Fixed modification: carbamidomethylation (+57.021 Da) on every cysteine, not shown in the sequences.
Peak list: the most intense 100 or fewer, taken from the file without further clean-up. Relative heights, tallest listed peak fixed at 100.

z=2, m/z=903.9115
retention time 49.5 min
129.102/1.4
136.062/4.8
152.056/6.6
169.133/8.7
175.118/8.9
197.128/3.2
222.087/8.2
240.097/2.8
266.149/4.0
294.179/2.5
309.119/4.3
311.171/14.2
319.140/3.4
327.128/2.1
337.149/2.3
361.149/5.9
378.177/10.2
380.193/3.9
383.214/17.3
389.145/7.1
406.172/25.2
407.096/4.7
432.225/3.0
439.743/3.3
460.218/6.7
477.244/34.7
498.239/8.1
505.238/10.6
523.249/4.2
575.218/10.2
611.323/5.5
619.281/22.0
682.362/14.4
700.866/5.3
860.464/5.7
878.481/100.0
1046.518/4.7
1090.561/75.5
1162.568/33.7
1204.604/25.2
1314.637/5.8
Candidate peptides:
* (pyro)-QQS(ph)PVNPDPVALDAHR | very high, 99%
Modified residues: cyclisation to pyroglutamate on the N-terminus and phosphorylation on S3 | Molecular formula: C74H116N23O28P | Theoretical neutral mass: 1805.8098 Da | Precursor error: -0.7 ppm | Backbone bonds with an ion: 10 of 15 | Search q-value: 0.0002 | Protein: Protein CBFA2T1 (RUNX1T1, Q06455) | Protein's organism: Homo sapiens | Precursor neutral mass: 1805.808 Da | Residues the ladder does not order: Q1-Q2, P4-V5, P7-D8, P9-V10, A14-H15
Interpreted peaks: 169.133 is int. PV-CO | 175.118 is y1+ | 197.128 is int. PV | 222.087 is b2-H2O+ | 240.097 is b2+ | 309.119 is b3-H3PO4+ | 311.171 is int. PVN | 327.128 is int. NPD | 383.214 is y3+ | 406.172 is b4-H3PO4+ | 407.096 is b3+ | 439.743 is y8++ | 498.239 is y4+ | 505.238 is b5-H3PO4+ | 523.249 is int. PVNPD | 611.323 is y5+ | 619.281 is b6-H3PO4+ | 682.362 is y6+ | 700.866 is y13++ | 860.464 is y8-H2O+ | 878.481 is y8+ | 1090.561 is y10+ | 1204.604 is y11+

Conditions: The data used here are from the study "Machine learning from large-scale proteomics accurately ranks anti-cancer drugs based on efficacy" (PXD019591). This sample is of Homo sapiens origin. Recorded for this sample: material: cancer cell line. Proteins were cut into peptides with trypsin. Data acquired on Q Exactive Plus.